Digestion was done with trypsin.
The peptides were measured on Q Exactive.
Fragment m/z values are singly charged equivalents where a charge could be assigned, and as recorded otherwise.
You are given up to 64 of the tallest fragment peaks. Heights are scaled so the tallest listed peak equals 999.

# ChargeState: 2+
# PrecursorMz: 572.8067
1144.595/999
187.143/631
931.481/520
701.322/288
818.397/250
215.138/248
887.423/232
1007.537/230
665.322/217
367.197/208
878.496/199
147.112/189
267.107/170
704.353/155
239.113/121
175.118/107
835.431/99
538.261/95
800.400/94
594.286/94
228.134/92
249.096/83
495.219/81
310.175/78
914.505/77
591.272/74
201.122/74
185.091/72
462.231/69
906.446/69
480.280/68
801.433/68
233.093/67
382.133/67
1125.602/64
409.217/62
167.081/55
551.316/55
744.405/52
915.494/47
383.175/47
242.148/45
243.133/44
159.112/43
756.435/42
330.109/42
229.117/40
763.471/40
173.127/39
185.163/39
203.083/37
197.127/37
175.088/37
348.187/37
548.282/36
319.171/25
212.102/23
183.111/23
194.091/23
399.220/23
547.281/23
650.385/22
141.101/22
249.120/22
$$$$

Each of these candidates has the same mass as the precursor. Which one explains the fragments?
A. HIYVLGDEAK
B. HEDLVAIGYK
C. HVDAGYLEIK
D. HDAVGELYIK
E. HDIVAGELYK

B, that is, HEDLVAIGYK.

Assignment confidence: 90%
Assigned peaks: 147.112 = y1; 239.113 = a2; 242.148 = int AIG; 249.096 = b2-H2O; 267.107 = b2; 310.175 = y2; 367.197 = y3; 382.133 = b3; 399.220 = int DLVA; 409.217 = b8-H2O++; 480.280 = y4; 495.219 = b4; 551.316 = y5; 594.286 = b5; 650.385 = y6; 665.322 = b6; 763.471 = y7; 835.431 = b8; 878.496 = y8; 1007.537 = y9; 1144.595 = prec